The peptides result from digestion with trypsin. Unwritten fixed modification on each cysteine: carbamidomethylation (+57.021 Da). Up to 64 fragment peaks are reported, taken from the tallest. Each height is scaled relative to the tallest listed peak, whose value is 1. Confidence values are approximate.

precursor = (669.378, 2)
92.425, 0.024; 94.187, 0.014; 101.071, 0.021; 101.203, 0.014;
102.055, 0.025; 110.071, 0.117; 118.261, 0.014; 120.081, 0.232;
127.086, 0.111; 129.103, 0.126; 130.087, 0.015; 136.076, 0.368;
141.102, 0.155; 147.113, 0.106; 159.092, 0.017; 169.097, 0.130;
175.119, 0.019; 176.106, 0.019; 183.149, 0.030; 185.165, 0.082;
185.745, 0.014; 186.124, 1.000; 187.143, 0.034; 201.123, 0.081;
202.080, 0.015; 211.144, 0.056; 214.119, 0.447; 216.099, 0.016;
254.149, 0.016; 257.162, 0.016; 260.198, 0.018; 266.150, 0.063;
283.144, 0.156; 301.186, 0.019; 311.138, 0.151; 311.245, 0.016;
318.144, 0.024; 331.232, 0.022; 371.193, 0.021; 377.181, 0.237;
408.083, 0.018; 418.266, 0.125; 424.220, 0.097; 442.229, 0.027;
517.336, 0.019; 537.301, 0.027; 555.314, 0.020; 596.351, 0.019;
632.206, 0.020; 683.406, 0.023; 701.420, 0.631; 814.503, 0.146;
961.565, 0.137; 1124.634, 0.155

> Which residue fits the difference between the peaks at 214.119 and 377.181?
The observed gap, 163.062, agrees with the residue mass of tyrosine (Y), 163.063.

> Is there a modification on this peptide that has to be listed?
Negative.

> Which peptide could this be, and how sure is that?
NVYFIPSVSALK
Confidence: almost certain
Alternative assignments: n/a

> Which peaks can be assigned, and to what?
120.081 imm. F, 129.103 y1-18, 130.087 y1-17, 136.076 imm. Y, 147.113 y1, 183.149 internal IP-28, 186.124 a2, 211.144 internal IP, 214.119 b2, 260.198 y2, 283.144 internal YF-28, 311.138 internal YF, 331.232 y3, 371.193 internal PSVS, 377.181 b3, 418.266 y4, 424.220 internal YFI, 442.229 internal PSVSA, 517.336 y5, 555.314 internal PSVSAL, 683.406 y7-18, 701.420 y7, 814.503 y8, 961.565 y9, 1124.634 y10

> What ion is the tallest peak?
Assignment for m/z 186.124: a2, i.e. the first 2 residues (NV), charge 1+, minus CO.

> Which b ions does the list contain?
b2 and b3.

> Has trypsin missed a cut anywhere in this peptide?
Zero missed sites.

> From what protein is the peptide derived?
tRNA U34 carboxymethyltransferase (cmoB, O25173, Helicobacter pylori), residues 183 to 194.